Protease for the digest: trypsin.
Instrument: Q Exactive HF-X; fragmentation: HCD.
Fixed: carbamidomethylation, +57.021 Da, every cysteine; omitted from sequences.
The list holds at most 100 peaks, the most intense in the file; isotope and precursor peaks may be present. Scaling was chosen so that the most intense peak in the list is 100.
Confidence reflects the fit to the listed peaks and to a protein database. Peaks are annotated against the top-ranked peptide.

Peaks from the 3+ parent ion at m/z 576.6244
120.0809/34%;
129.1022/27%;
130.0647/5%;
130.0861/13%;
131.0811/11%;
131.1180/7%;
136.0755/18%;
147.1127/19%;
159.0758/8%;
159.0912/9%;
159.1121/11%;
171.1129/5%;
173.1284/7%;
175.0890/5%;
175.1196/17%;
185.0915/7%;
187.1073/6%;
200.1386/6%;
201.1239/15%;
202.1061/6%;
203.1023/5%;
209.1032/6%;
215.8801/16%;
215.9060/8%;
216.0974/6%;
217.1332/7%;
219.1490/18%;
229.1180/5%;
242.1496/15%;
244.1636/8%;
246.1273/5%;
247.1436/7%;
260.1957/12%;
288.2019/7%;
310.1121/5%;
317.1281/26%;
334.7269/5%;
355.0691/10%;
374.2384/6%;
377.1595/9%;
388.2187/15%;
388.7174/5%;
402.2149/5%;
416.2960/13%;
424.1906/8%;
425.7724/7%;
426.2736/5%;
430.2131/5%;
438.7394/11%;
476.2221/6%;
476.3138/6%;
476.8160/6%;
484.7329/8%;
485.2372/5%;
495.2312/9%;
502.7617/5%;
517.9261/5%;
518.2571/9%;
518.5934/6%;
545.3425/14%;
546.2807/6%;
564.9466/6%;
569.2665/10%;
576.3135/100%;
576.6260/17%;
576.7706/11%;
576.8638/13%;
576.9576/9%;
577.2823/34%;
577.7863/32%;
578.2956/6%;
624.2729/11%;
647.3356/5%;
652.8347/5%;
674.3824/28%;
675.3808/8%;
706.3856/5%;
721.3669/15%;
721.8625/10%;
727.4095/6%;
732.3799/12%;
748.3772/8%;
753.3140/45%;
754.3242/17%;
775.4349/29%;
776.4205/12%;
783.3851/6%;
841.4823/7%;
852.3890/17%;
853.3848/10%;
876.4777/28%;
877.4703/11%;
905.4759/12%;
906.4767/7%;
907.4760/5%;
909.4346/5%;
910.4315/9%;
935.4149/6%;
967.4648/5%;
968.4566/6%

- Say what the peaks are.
  y1-H2O+ (129.1022), y1-NH3+ (130.0861), a2+ (131.0811), y1+ (147.1127), b2+ (159.0758), y3-NH3++ (200.1386), b7++ (377.1595), y6++ (388.2187), y6++ isotope (388.7174), y3+ (416.2960), b4+ (424.1906), y7++ (438.7394), b5+ (495.2312), y4+ (545.3425), prec+++ (576.6260), prec+++ isotope (576.9576), b6+ (624.2729), y11++ (652.8347), y5+ (674.3824), y5+ isotope (675.3808), y12++ (721.3669), y12++ isotope (721.8625), b7+ (753.3140), b7+ isotope (754.3242), y6+ (775.4349), b8+ (852.3890), b8+ isotope (853.3848), y7+ (876.4777), b9-H2O+ (935.4149)

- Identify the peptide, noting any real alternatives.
  #1 SAQHAEEVTTEELRK: very high, 99%

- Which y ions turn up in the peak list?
  y1, y3, y4, y5, y6, y7, y11 and y12.

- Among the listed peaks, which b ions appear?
  b2, b4, b5, b6, b7 and b8.